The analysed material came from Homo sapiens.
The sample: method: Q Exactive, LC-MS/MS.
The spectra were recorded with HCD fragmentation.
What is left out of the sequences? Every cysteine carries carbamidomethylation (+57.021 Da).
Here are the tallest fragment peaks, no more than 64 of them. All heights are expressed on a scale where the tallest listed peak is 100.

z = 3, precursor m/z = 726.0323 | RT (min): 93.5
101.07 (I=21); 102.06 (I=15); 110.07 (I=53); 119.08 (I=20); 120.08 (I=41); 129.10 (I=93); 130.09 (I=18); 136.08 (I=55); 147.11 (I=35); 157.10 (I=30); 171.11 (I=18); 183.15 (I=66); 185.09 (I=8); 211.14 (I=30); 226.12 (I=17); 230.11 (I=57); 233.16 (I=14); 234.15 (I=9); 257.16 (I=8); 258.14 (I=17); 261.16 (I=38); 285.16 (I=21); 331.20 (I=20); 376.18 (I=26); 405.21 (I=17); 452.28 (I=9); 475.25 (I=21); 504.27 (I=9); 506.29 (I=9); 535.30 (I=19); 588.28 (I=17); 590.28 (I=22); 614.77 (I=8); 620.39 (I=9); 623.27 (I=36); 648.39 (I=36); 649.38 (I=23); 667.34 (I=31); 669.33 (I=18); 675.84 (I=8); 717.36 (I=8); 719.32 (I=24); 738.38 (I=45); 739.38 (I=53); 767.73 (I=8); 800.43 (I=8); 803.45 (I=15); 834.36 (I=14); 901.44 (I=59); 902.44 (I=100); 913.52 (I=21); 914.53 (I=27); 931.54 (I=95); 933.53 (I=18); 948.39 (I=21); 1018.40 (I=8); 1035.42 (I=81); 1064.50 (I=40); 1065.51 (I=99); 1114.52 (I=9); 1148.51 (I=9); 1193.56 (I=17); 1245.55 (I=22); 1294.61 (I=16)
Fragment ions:
y1 147.11
y2 261.16
y3 376.18
y4 475.25
y5 590.28
y6 719.32
y7 834.36
y8 948.39
y9 1035.42
y10 1148.51
y11 1245.55
y18³⁺ 669.33
b2 171.11
b3 285.16
b6 648.39
b9 931.54
y1-H2O 129.10
y1-NH3 130.09
y9-NH3 1018.40
y11-NH3²⁺ 614.77
b9-H2O 913.52
a3 257.16
a6 620.39
imm(E) 102.06
imm(H) 110.07
Putative IDs:
1. IGNLLHPSVPISNDEDVDNK	98%
Molecular formula: C93H150N26O34 | Theoretical neutral mass: 2175.0808 Da | Error: -2.6 ppm | Matched intensity: 40% | From protein: Serine--tRNA ligase, cytoplasmic (SARS1, P49591) | Residues: 135-154 | Taxon: Homo sapiens | Order not shown by the fragments: I1-G2, L4-H6, P7-V9